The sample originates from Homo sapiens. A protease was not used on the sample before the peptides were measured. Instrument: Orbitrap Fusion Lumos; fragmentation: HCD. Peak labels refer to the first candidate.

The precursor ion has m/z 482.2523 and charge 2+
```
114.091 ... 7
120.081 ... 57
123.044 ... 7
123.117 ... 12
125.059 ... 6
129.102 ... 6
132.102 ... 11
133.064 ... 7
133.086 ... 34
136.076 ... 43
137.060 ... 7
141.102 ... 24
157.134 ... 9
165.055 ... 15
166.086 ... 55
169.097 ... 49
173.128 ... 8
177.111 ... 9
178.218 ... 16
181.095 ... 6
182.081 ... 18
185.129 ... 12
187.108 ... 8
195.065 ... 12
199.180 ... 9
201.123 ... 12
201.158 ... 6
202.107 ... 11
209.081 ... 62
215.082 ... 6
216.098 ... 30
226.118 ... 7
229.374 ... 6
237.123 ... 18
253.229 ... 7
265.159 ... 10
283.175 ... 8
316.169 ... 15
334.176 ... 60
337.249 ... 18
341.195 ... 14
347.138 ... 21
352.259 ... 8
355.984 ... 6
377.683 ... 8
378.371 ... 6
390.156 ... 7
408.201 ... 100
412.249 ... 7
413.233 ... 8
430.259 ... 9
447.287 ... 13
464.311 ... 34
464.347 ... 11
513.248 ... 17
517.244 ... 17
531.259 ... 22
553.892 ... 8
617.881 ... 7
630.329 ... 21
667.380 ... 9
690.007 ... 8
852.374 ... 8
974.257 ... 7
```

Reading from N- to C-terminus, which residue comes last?
Residue: phenylalanine (F).

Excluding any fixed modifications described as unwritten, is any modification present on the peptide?
The answer is no.

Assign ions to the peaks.
166.09 → y1
237.12 → y2
334.18 → y3
216.10 → b2
347.14 → b3
531.26 → b5
630.33 → b6
513.25 → b5-18
316.17 → int MIA
120.08 → imm F

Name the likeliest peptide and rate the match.
SQMIAVPAF
Match probability: 99%

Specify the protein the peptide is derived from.
Protein EFR3 homolog A (EFR3A, Q14156), residues 609 to 617.